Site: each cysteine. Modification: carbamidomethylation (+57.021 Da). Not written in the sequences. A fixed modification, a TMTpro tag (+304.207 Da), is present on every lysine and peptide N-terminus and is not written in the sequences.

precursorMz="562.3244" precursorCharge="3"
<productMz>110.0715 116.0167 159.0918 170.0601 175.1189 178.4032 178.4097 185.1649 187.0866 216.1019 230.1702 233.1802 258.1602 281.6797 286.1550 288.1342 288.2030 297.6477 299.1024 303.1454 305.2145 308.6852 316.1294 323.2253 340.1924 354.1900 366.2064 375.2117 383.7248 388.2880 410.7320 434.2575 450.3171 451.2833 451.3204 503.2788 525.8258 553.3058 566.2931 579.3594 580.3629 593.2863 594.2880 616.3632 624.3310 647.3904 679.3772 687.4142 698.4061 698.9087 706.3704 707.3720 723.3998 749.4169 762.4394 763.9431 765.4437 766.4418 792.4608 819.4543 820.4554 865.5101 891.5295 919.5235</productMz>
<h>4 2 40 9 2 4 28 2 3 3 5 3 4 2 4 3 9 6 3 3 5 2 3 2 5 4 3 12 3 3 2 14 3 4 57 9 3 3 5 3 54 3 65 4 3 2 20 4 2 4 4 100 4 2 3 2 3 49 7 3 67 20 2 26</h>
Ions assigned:
mz,ion
159.0918,imm(W)
258.1602,internal VW-CO
281.6797,y2-H2O 2+
286.1550,internal VW
288.1342,internal WE-CO
305.2145,cleaved tag
316.1294,internal WE
375.2117,y3-NH3 2+
383.7248,y3 2+
434.2575,b1
451.3204,y1
566.2931,a2
580.3629,y2
594.2880,b2
679.3772,a3
707.3720,b3
749.4169,y3-NH3
766.4418,y3
792.4608,a4
820.4554,b4
865.5101,y4
891.5295,a5
919.5235,b5
Proposed sequence: ECIIVWEK
Match confidence: 99%
Molecular formula: C65[13C]14H127N13[15N]4O20S
Mass error: -0.1 ppm
Share of listed intensity explained: 76%
Cleavages seen: 7 of 7
Protein: E3 SUMO-protein ligase RanBP2 (RANBP2, P49792)
Position in protein: 2709-2716
Observed mass: 1683.951 Da
Residues whose order the peaks leave open: none

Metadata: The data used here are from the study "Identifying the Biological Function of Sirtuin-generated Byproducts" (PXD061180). In terms of species, the sample is from Homo sapiens. Experimental condition: strain: HCT116; material: cell lysate; extract: soluble fraction after 48-58 °C heat gradient; multiplexed treatments: water control, O-acetyl-ADP-ribose, ADP-ribose, nicotinamide, NAD, AMP (1 mM each). Protein cleavage by trypsin. Setup: Orbitrap Fusion Lumos, HCD.